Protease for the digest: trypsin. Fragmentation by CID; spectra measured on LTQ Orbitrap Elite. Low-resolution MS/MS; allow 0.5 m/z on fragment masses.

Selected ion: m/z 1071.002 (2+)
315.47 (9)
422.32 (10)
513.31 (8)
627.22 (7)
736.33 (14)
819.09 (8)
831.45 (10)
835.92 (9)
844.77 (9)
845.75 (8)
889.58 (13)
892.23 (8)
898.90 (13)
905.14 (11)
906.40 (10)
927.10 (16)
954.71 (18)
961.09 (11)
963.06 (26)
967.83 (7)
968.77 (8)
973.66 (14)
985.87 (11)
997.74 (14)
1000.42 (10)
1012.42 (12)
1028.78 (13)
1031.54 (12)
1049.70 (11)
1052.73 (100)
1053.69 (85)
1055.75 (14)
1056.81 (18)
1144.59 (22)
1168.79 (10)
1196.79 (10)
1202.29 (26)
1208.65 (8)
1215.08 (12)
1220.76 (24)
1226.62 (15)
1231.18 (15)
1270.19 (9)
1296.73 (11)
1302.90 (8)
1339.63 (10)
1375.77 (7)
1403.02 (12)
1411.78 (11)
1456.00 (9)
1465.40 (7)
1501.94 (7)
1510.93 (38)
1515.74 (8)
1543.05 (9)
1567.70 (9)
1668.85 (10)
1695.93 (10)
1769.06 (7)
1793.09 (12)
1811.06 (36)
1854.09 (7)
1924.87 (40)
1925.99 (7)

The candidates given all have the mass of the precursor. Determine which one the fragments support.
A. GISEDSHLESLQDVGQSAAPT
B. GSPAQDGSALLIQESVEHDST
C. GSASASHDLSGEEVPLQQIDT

A

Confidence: almost certain
Labelled peaks:
  892.23 b(17)^2
  968.77 b(9)
  973.66 y(10)
  1055.75 b(10)
  1168.79 b(11)
  1296.73 b(12)
  1302.90 y(13)
  1411.78 b(13)
  1510.93 b(14)
  1567.70 b(15)
  1695.93 b(16)
  1854.09 b(18)
  1924.87 b(19)
  1925.99 b(19) iso1